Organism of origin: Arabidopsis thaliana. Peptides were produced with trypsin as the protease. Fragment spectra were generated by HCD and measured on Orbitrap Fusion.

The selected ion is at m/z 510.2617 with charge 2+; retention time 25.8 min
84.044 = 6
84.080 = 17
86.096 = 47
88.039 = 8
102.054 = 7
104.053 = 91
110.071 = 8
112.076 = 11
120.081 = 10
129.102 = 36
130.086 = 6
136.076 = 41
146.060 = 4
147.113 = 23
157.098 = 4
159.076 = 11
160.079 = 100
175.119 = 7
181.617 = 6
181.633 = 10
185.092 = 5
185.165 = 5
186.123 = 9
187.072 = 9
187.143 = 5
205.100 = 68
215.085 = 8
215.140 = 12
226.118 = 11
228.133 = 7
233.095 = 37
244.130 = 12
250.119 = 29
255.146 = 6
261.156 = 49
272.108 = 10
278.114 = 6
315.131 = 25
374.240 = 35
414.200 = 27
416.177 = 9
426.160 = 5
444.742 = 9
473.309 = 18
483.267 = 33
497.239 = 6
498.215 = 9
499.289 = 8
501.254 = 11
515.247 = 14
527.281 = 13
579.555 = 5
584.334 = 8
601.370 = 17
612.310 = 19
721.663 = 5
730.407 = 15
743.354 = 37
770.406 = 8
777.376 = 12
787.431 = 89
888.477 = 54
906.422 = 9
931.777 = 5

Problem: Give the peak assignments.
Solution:
immonium E-H2O	84.04
immonium K-NH3	84.08
immonium L/I	86.10
immonium E	102.05
immonium M	104.05
y1-H2O	129.10
y1-NH3	130.09
y1	147.11
internal TG	159.08
internal GE	187.07
a2	205.10
b2-H2O	215.09
internal QV	228.13
b2	233.10
y2-NH3	244.13
y2	261.16
b3-H2O	272.11
internal GEQ	315.13
y3	374.24
internal GEQV	414.20
internal TGEQ	416.18
y8^2	444.74
y4	473.31
precursor-H2O^2	501.25
y5	601.37
y6	730.41
y7-NH3	770.41
y7	787.43
y8	888.48

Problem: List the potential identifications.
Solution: MTGEQVINK
P(correct): 99%